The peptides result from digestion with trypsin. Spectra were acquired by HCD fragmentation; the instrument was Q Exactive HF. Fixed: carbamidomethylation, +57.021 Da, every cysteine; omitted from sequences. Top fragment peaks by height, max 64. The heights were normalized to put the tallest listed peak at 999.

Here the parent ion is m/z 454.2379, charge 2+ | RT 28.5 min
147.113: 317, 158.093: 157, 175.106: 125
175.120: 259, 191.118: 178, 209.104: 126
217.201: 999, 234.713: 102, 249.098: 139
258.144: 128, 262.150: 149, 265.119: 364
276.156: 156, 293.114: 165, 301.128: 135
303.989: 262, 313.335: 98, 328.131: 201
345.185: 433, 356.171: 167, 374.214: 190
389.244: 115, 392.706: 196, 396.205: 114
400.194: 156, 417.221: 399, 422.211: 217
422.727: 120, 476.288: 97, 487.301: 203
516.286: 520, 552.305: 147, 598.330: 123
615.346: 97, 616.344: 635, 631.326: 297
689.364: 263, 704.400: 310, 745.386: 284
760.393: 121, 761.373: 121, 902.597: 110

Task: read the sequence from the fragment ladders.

Precursor m/z 454.2379, charge 2+, neutral mass 906.461 Da.

y series from the C-terminal end, starting value H2O + H+ (19.018):
y1 147.113: +128.095 = K
y2 276.156: +129.043 = E
y3 389.244: +113.088 = L/I
y4 552.305: +163.061 = Y
y5 689.364: +137.059 = H
y6 760.393: +71.029 = A
Mass difference, last y ion to MH+: 147.08 = F

b ions: N-terminus first, starting mass one proton (1.007):
b? 356.171: +355.164 = unidentified residues
b? 761.373: +405.202 = unidentified residues
Gap from the last b ion to MH+ - H2O: 128.08 = K

The matching peptide is FAHYLEK; 906.460 Da is its calculated mass. The ladders do not distinguish L from I.

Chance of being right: 99%
Annotated peaks: y(5)++ (345.19), y(1) (147.11), y(5) (689.36), a(2) (191.12), b(3) (356.17), y(2) (276.16), y(4) (552.31), y(2)-H2O (258.14), b(6) (761.37), y(6) (760.39), y(3) (389.24)